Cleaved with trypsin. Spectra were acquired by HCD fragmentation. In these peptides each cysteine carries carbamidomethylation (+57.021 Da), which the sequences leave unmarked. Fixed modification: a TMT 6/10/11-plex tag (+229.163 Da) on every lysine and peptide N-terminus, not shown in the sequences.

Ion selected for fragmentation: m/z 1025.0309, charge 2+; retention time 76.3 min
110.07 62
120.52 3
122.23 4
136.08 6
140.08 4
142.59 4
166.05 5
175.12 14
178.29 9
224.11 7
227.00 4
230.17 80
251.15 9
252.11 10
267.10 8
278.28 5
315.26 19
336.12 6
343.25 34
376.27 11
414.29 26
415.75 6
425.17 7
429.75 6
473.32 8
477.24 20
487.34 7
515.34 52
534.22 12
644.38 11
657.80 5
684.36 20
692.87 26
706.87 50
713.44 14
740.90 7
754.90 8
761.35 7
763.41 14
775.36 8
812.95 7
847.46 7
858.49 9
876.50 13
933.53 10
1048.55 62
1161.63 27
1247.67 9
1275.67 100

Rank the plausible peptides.
LATPTYGDLNHLVSATM(ox), very strong

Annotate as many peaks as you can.
166.05 → y1
267.10 → y2
425.17 → y4
343.25 → b1
414.29 → b2
515.34 → b3
713.44 → b5
876.50 → b6
933.53 → b7
1048.55 → b8
1161.63 → b9
1275.67 → b10
706.87 → b11 2+
763.41 → b12 2+
812.95 → b13 2+
858.49 → b6-H2O
754.90 → b12-NH3 2+
847.46 → b14-H2O 2+
315.26 → a1
487.34 → a3
224.11 → int(NH-CO)
251.15 → int(HL)
252.11 → int(NH)
336.12 → int(YGD)
534.22 → int(PTYGD)
110.07 → Imm-H
136.08 → Imm-Y
230.17 → cleaved tag

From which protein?
Tubulin beta-3 chain (TUBB3, Q13509, Homo sapiens), residues 217 to 233 (shared; other genes: 1).